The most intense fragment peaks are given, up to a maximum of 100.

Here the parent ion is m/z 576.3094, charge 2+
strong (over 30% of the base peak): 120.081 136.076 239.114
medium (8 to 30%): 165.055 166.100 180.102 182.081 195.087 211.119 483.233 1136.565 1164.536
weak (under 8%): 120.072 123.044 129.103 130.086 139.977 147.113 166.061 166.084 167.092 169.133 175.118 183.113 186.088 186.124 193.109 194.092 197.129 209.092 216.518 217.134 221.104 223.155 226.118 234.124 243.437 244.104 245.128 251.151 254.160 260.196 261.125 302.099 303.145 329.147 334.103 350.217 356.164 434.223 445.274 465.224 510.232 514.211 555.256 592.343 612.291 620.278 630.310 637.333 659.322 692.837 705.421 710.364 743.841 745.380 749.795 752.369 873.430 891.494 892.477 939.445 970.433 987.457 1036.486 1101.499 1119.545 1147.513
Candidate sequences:
#1 LM[Oxidation]ADIFGQIK (near certain)
Mass error: -1.2 ppm; Explained intensity: 28%; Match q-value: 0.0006; Protein: C-terminal processing peptidase (ctpA, Q1LRU0); Organism: Cupriavidus metallidurans; Residues whose order the peaks leave open: L1-M2, A3-D4, G7-Q8
What each peak is:
m/z 147.113: y1 +K
m/z 260.196: y2 +I
m/z 445.274: y4 +GQ
m/z 592.343: y5 +F
m/z 705.421: y6 +I
m/z 891.494: y8 +AD
m/z 261.125: b2 +LM[Oxidation]
m/z 129.103: y1-H2O
m/z 130.086: y1-NH3
m/z 197.129: b2-CH4SO
m/z 334.103: int M[Oxidation]AD
m/z 120.081: immonium F

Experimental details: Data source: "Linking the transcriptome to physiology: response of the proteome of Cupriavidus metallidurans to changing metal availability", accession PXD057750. Sample species: Cupriavidus metallidurans CH34. Recorded for this sample: medium: Tris-buffered mineral salt medium with sodium gluconate. The proteins were cleaved with trypsin. The fragmentation method was HCD, and the measurements were made on Orbitrap Exploris 480.